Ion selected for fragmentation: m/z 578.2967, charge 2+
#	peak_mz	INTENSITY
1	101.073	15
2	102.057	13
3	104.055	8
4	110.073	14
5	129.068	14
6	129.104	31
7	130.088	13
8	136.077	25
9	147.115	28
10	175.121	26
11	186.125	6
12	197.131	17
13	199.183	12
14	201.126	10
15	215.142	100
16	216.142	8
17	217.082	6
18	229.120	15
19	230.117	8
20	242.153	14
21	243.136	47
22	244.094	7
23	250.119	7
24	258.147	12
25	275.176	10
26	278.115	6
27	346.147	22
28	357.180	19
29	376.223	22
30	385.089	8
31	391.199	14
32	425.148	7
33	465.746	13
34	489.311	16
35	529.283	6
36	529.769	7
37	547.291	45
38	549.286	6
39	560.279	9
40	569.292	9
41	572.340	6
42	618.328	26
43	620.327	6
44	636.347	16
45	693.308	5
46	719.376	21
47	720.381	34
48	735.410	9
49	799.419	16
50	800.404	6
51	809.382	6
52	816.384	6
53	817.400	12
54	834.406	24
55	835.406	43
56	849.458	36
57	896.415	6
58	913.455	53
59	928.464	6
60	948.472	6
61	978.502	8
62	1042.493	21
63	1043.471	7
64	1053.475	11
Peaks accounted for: y1 (147.115) | y2 (275.176) | y3 (376.223) | y4 (489.311) | y5 (636.347) | y7 (913.455) | y8 (1042.493) | b2 (243.136) | b3 (357.180) | y1-H2O (129.104) | y1-NH3 (130.088) | y2-NH3 (258.147) | y6-CH4SO (735.410) | y7-CH4SO (849.458) | y8-CH4SO (978.502) | a2 (215.142) | precursor-H2O++ (569.292) | int(TQ) (230.117) | int(EN) (244.094) | int(NY-CO) (250.119) | int(NY) (278.115) | imm. Q (101.073) | imm. E (102.057) | imm. M (104.055) | imm. Y (136.077)
Proposed sequence: LENYM[Oxidation]LTQK
Match confidence: 99%
Modified residues: oxidation on M5 | Monoisotopic mass: 1154.5642 Da | Error: +12.7 ppm | Bond coverage: 8 of 8 | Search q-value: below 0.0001 | Source protein: Aminotransferase (CKN69_07995, A0A7Z8G448) | Protein positions: 382-390 | Protein's organism: Carnobacterium divergens

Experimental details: Conditions of this sample: material: bacterial cells; medium: meat simulation medium; time: exponential growth phase. The proteins were cleaved with trypsin. Setup: Q Exactive HF-X, HCD.